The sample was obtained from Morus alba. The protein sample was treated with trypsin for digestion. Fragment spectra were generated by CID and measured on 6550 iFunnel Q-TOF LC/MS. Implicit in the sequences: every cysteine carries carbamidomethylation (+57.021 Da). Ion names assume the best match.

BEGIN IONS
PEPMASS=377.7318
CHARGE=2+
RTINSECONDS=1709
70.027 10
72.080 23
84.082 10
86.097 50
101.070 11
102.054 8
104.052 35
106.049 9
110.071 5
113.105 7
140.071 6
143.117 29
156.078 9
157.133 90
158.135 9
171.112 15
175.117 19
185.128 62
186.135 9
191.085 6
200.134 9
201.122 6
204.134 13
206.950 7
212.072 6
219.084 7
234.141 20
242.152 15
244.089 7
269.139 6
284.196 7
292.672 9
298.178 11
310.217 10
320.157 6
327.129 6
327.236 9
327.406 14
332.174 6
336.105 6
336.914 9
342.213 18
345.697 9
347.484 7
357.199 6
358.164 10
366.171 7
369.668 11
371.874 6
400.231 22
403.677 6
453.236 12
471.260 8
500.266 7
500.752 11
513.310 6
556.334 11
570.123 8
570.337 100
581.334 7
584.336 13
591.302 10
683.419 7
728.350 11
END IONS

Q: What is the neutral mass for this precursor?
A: Neutral mass = 2 × (m/z − 1.00728) = 753.449 Da.

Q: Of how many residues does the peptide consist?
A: 7 residues in total.

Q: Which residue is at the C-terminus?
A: R, that is, arginine.

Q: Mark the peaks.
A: 175.12 (y1 +R), 400.23 (y3 +QP), 513.31 (y4 +L), 570.34 (y5 +G), 683.42 (y6 +L), 342.21 (y6++), 185.13 (b2 +AL), 242.15 (b3 +G), 157.13 (a2), 143.12 (internal LG-CO), 171.11 (internal LG), 284.20 (internal LGL), 86.10 (immonium L/I), 101.07 (immonium Q), 158.14 (a2 isotope)

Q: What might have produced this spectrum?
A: ALGLQPR (0.95)

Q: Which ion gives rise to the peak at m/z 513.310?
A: m/z 513.310 corresponds to y4, i.e. the last 4 residues (LQPR), charge 1+.